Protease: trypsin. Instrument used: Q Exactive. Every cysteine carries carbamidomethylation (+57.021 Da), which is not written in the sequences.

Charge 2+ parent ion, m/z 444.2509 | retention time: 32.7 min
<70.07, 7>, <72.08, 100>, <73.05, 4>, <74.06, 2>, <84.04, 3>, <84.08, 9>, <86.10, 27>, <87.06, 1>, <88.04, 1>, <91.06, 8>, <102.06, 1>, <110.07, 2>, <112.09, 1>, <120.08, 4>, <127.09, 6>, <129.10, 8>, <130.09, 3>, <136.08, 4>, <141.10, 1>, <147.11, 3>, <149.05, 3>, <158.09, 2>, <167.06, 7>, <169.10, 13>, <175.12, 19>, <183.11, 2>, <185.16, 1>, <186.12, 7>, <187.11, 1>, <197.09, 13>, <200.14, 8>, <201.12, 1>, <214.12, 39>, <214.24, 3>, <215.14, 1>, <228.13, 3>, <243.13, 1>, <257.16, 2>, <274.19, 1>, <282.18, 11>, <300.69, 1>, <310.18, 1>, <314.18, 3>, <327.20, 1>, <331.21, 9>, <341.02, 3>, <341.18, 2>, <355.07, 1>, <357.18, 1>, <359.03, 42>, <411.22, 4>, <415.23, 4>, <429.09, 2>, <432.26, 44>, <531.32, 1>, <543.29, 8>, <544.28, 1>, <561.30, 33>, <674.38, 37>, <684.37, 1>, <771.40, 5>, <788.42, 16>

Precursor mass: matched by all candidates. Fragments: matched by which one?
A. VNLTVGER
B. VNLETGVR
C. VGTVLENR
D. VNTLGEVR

Answer: B, VNLETGVR.

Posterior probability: 99%
Identified fragments: [(72.08, "imm(V)"), (74.06, "imm(T)"), (84.04, "imm(E-H2O)"), (86.10, "imm(L/I)"), (87.06, "imm(N)"), (102.06, "imm(E)"), (112.09, "imm(R-NH3)"), (158.09, "y1-NH3"), (175.12, "y1"), (186.12, "a2"), (197.09, "b2-NH3"), (200.14, "internal NL-CO"), (214.12, "b2"), (215.14, "internal LE-CO"), (228.13, "internal NL"), (243.13, "internal LE"), (257.16, "y2-NH3"), (274.19, "y2"), (310.18, "b3-NH3"), (314.18, "y3-NH3"), (327.20, "b3"), (331.21, "y3"), (357.18, "internal NLE"), (415.23, "y4-NH3"), (432.26, "y4"), (543.29, "y5-H2O"), (561.30, "y5"), (674.38, "y6"), (771.40, "y7-NH3"), (788.42, "y7")]